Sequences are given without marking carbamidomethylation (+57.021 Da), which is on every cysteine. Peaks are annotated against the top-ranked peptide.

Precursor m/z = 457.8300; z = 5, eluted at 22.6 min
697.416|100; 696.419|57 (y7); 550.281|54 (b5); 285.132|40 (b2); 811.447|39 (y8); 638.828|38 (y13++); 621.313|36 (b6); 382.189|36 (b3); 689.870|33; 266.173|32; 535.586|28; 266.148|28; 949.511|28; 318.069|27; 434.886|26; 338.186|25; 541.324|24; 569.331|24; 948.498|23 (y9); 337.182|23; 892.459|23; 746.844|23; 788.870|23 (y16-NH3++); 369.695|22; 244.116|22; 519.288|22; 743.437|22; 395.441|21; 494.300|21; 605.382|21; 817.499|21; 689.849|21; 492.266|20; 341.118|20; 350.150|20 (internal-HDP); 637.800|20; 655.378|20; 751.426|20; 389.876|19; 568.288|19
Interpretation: HFPPAAATDTAADAHDPARPGAK
Match confidence: probable, 90%
Modified residues: none
Calculated mass: 2284.0985 Da
Mass error: +6.6 ppm
Explained intensity: 32%
Cleavages seen: 8 of 22
Protein's organism: Bos taurus
Order not fixed by the main ion series: H1-F2, P4-A5, A7-T10, A11-A14, P17-K23

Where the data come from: The study's record names Homo sapiens and Sus scrofa domesticus. Sample conditions: material: bioengineered gastric mucus (organoid air-liquid interface monolayer); strain: gastric organoid. Protease: trypsin. The mass spectrometer used for acquisition was Bruker Daltonics timsTOF series.